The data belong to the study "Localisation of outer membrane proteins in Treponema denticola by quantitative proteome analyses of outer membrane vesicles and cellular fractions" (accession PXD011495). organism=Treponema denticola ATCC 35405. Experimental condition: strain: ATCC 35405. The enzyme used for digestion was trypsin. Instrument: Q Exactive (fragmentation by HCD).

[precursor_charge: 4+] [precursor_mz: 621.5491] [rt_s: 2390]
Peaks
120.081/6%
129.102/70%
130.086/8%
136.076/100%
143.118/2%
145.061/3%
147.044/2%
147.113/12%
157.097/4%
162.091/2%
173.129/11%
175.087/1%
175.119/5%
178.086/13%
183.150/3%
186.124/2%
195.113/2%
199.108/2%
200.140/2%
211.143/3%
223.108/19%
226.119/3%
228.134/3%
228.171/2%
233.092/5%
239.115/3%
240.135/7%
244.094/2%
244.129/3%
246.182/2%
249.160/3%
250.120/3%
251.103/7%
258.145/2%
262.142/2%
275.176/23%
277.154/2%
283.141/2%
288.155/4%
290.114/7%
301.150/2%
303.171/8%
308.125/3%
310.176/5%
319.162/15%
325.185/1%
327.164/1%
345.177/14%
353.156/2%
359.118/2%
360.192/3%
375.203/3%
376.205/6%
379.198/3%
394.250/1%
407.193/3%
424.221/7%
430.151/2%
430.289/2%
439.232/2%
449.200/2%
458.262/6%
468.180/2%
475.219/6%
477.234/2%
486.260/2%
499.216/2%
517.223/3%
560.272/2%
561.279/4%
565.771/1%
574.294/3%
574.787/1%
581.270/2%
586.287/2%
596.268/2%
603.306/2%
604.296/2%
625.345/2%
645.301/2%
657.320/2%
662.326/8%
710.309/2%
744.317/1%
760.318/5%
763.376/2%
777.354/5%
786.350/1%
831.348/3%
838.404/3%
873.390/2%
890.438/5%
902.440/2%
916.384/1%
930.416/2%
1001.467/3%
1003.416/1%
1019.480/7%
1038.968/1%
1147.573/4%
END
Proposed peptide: YSGVGSEKDQDAVKELDTHNYK
Probability correct: 0.99
PTMs: none | Elemental formula: C106H163N29O40 | Mass error: +2.4 ppm | Explained intensity: 62% | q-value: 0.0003 | Organism: Treponema denticola | Residues the ladder does not order: Y1-S2, G5-E7, D9-V13
Matched peaks: 147.113 y1, 310.176 y2, 424.221 y3, 561.279 y4, 662.326 y5, 777.354 y6, 890.438 y7, 1019.480 y8, 1147.573 y9, 574.294 y9^2+, 838.404 y14^2+, 902.440 y15^2+, 251.103 b2, 308.125 b3, 407.193 b4, 129.102 y1-H2O, 130.086 y1-NH3, 645.301 y5-NH3, 1001.467 y8-H2O, 233.092 b2-H2O, 290.114 b3-H2O, 223.108 a2, 379.198 a4, 145.061 SG internal, 157.097 GV internal, 228.171 VK internal, 239.115 TH internal, 240.135 EK-H2O internal, 244.094 DQ internal, 244.129 KD internal, 258.145 EK internal, 301.150 SGVG internal, 327.164 SEK-H2O internal, 345.177 SEK internal, 353.156 THN internal, 359.118 DQD internal, 486.260 KELD internal, 136.076 immonium Y